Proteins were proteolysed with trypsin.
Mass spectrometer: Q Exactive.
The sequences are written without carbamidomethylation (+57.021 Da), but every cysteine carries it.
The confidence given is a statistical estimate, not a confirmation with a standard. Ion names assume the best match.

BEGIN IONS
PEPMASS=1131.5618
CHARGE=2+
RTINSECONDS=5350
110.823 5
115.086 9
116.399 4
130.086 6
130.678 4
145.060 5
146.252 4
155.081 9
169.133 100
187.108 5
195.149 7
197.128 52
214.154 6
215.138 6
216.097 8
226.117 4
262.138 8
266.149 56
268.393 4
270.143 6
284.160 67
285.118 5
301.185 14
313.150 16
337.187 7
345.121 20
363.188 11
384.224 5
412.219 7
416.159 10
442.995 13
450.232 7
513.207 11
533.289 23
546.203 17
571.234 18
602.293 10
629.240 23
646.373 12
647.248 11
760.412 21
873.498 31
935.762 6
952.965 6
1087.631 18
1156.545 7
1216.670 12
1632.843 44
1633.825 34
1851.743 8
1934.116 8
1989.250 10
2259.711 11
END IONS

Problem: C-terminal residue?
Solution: K = lysine.

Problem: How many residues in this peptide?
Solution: Residue count: 22.

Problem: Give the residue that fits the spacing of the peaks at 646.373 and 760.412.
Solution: For a gap of 114.039, the match is asparagine (N), with residue mass 114.043.

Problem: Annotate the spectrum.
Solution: y(2) +DK 262.138, y(3) +T 363.188, y(5) +GL 533.289, y(6) +L 646.373, y(7) +N 760.412, y(8) +L 873.498, y(10) +TI 1087.631, y(11) +E 1216.670, y(15) 1632.843, b(2) +SG 145.060, b(3) +A 216.097, b(4) +P 313.150, b(5) +V 412.219, y(1)-NH3 130.086, a(5) 384.224, int(GAP) 226.117, int(PVS-H2O) 266.149, int(PVS) 284.160, int(PGMME) 546.203, int(PGMMET) 647.248

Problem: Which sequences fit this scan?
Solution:
* SGAPVSMPGMMETILNLGLTDK [99%]

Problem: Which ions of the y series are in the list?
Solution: y2, y3, y5, y6, y7, y8, y10, y11 and y15.

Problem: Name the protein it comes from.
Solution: Pyruvate, phosphate dikinase (HMPREF9195_01459, A0AA87NQM2, Treponema medium), residues 99 to 120.

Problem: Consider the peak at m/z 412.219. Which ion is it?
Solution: The m/z 412.219 peak is b(5), meaning the first 5 residues (SGAPV), charge 1+.

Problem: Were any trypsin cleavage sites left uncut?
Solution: No.